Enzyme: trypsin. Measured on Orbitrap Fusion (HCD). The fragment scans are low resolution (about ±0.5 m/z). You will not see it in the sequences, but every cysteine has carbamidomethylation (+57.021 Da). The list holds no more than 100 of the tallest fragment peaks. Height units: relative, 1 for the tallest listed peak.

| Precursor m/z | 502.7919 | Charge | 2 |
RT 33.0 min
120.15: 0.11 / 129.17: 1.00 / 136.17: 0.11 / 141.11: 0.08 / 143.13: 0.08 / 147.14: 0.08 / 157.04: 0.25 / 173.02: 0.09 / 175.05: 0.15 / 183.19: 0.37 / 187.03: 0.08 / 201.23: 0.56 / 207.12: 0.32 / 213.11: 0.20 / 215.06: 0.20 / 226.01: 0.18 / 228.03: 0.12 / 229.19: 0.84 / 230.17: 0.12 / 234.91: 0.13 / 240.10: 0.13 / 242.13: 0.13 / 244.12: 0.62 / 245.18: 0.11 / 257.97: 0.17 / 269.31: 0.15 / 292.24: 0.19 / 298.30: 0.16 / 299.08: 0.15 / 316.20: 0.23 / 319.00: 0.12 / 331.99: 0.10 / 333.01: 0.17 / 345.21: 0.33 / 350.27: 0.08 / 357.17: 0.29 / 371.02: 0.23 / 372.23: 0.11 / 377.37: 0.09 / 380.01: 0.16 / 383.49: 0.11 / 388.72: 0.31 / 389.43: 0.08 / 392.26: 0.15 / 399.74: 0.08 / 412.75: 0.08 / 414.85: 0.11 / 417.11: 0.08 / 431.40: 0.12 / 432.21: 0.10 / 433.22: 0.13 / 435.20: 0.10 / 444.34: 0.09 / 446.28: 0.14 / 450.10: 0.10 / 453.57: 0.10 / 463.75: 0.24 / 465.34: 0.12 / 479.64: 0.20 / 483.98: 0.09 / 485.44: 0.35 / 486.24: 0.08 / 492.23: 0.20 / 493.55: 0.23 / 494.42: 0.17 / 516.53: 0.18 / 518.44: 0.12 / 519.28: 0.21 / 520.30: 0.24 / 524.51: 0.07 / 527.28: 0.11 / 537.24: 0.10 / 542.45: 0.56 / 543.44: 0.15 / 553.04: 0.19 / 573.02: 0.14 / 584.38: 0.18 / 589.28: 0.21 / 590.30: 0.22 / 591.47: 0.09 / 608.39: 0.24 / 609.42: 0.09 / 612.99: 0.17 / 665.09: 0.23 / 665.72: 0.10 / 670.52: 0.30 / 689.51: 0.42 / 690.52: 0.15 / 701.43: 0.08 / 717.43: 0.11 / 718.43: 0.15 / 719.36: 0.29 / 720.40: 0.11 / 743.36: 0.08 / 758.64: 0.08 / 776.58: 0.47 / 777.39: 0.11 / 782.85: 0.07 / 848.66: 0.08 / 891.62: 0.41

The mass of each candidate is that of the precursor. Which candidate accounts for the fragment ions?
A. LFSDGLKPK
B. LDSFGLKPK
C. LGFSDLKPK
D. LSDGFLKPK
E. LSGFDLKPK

Select B (LDSFGLKPK).

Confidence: 0.99
What each peak is: 120.15 immonium F, 129.17 y1-H2O, 147.14 y1, 201.23 a2, 229.19 b2, 244.12 y2, 298.30 b3-H2O, 316.20 b3, 345.21 y6^2, 388.72 y7^2, 485.44 y4, 520.30 b5, 524.51 y5-H2O, 542.45 y5, 543.44 y5 isotope, 689.51 y6, 690.52 y6 isotope, 758.64 y7-H2O, 776.58 y7, 777.39 y7 isotope, 891.62 y8